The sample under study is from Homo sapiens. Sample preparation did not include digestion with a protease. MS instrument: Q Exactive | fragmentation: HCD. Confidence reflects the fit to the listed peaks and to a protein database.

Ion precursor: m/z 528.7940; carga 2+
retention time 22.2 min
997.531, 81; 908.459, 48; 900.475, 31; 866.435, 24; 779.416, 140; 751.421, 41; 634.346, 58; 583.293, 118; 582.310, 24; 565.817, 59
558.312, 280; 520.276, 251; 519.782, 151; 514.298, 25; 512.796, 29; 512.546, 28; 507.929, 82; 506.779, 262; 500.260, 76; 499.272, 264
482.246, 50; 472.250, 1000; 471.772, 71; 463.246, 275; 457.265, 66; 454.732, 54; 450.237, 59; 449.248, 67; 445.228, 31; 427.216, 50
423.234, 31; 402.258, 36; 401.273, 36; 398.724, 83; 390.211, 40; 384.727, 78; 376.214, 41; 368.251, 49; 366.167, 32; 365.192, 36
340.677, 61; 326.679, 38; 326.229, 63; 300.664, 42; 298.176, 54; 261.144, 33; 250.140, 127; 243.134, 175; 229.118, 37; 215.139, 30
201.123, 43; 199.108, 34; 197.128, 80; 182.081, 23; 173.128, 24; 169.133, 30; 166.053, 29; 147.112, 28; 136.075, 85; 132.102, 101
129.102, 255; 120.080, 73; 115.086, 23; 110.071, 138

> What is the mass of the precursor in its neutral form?
Taking the proton mass 1.00728 off the m/z and then multiplying by 2 gives 1055.573 Da.

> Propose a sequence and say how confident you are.
RARDTPVEL - 0.99

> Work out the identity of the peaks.
132.102 -> y1, 261.144 -> y2, 457.265 -> y4, 558.312 -> y5, 900.475 -> y8, 499.272 -> b4, 250.140 -> b4^2, 300.664 -> b5^2, 398.724 -> b7^2, 463.246 -> b8^2, 243.134 -> y2-18, 482.246 -> b4-17, 582.310 -> b5-18, 583.293 -> b5-17, 340.677 -> b6-17^2, 779.416 -> b7-17, 390.211 -> b7-17^2, 908.459 -> b8-17, 454.732 -> b8-17^2, 520.276 -> p-17^2, 169.133 -> int PV-28, 197.128 -> int PV, 199.108 -> int TP, 201.123 -> int VE-28, 229.118 -> int VE, 298.176 -> int TPV, 427.216 -> int TPVE

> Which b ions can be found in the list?
b4, b5, b7 and b8.

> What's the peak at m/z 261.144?
m/z 261.144 corresponds to y2, i.e. the last 2 residues (EL), charge 1+.

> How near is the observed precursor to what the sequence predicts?
Computed m/z 528.7935, giving +1.0 ppm error.

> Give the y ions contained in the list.
y1, y2, y4, y5 and y8.